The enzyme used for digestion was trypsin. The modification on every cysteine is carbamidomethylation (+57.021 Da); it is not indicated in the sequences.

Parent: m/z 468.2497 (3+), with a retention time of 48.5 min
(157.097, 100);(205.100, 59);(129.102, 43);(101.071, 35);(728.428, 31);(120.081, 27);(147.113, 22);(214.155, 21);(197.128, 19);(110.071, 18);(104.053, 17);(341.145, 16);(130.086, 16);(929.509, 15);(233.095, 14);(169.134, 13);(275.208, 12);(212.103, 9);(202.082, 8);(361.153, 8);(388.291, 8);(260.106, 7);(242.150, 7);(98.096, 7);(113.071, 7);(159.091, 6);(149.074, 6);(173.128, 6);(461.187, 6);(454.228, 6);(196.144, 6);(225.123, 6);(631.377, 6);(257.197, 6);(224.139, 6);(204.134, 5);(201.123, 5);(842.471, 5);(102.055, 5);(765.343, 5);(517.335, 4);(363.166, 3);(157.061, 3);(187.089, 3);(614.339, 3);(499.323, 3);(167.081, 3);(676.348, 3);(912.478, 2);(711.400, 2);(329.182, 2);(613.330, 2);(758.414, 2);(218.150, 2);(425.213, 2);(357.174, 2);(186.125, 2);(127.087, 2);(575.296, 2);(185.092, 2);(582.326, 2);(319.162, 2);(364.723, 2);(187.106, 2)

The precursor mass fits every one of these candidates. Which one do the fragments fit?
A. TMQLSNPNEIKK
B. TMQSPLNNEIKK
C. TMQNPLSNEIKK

A, i.e. TMQLSNPNEIKK.

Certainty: very high, 99%
Identified fragments:
- a2, 205.100
- y1-H2O, 129.102
- imm(Q), 101.071
- y6, 728.428
- y1, 147.113
- imm(M), 104.053
- internal-PNE, 341.145
- y1-NH3, 130.086
- y8, 929.509
- b2, 233.095
- y2, 275.208
- b3, 361.153
- y3, 388.291
- internal-PNEI, 454.228
- y5, 631.377
- y2-H2O, 257.197
- y7, 842.471
- imm(E), 102.055
- y4, 517.335
- y4-H2O, 499.323
- y8-NH3, 912.478
- y6-NH3, 711.400
- internal-QLS, 329.182
- internal-NEI, 357.174
- internal-PNEIK, 582.326
- y6^2+, 364.723